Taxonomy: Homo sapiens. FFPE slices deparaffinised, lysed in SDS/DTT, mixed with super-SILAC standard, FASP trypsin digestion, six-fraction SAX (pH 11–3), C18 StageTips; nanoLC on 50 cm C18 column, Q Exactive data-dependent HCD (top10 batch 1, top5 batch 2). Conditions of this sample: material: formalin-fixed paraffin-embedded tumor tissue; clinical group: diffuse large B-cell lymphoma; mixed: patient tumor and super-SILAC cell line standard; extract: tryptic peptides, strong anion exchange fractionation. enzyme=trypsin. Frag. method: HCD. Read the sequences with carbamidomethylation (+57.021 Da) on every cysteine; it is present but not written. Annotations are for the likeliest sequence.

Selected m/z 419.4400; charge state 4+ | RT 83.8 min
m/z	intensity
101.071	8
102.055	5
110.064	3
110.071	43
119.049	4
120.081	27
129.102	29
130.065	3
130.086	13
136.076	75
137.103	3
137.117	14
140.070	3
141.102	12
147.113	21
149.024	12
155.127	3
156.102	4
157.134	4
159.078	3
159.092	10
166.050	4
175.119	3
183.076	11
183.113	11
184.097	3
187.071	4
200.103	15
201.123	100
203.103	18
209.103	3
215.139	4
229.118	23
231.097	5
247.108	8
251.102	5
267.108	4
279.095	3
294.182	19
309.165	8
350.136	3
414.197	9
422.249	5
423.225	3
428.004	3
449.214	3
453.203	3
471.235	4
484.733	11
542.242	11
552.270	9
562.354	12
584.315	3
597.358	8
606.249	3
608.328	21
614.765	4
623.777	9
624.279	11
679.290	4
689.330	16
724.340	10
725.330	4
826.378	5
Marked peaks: {"y1 +K": 147.11, "y2 +F": 294.18, "y3 +E": 423.23, "y4 +E": 552.27, "y5 +H": 689.33, "y6 +H": 826.38, "y7^2 +A": 449.21, "y8^2 +A": 484.73, "y9^2 +D": 542.24, "y10^2 +Y": 623.78, "b2 +DL": 229.12, "y1-18": 129.10, "y1-17": 130.09, "y10-18^2": 614.77, "y11-18^2": 679.29, "a2": 201.12, "internal DA-28": 159.08, "internal DA": 187.07, "internal AH": 209.10, "internal YD-28": 251.10, "internal HE": 267.11, "internal YD": 279.10, "internal YDA": 350.14, "immonium E": 102.06, "immonium H": 110.07, "immonium F": 120.08, "immonium Y": 136.08, "y10^2+i": 624.28}
Candidates, best first:
  DLAQ[+0.9840]YDAAHHEEFK: 0.95
  DLAQYDAAHHEEFK as its M+1 isotope: 0.05
Mods: deamidation on Q4; Calculated monoisotopic mass: 1673.7322 Da; Error: -0.8 ppm; Intensity explained: 64%; From protein: Nucleobindin-1 (NUCB1, Q02818); Species: Homo sapiens; Order taken from the database: D1-L2, A3-Q4